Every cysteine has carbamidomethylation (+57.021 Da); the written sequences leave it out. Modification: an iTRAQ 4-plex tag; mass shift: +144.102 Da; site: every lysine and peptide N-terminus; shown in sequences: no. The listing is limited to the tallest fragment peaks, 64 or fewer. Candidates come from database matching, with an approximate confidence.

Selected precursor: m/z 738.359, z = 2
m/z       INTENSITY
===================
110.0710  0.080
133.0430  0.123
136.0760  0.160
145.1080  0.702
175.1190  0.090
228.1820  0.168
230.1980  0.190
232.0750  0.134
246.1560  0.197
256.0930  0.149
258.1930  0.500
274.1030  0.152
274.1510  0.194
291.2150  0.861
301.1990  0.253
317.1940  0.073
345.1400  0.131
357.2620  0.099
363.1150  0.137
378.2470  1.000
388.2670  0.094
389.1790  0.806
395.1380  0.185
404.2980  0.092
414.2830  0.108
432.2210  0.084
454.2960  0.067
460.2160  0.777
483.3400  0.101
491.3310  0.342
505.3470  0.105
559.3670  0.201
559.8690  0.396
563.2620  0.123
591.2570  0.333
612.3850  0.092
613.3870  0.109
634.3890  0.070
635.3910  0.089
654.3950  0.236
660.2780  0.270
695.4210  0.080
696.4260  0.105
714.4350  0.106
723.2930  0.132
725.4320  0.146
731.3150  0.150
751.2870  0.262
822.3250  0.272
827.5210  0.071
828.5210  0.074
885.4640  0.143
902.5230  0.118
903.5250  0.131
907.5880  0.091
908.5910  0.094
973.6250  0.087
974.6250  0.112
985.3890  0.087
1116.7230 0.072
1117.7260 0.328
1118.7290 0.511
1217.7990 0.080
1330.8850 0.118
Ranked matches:
#1 EDAMCAYISK, probability 99%
Elemental formula: C57[13C]6H102N14[15N]2O20S2 | Intensity explained: 55% | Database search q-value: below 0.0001 | Species: Mus musculus | Measured neutral mass: 1474.703 Da
Interpreted peaks: y2 at 378.25; y1 at 291.22; b2 at 389.18; b3 at 460.22; whole tag at 145.11; y3 at 491.33; b4 at 591.26; b6 at 822.33; b5 at 751.29; y4 at 654.40; a1 at 246.16; b1 at 274.15; internal CAY at 395.14; imm Y at 136.08; y5 at 725.43; y6 at 885.46; internal AMC at 363.12; internal CA at 232.08; a5 at 723.29; imm C(cam) at 133.04; a4 at 563.26; b7 at 985.39; a3 at 432.22

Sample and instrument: This one is from Mus musculus. Digestion was done with trypsin. The experiment used Q Exactive as its mass spectrometer.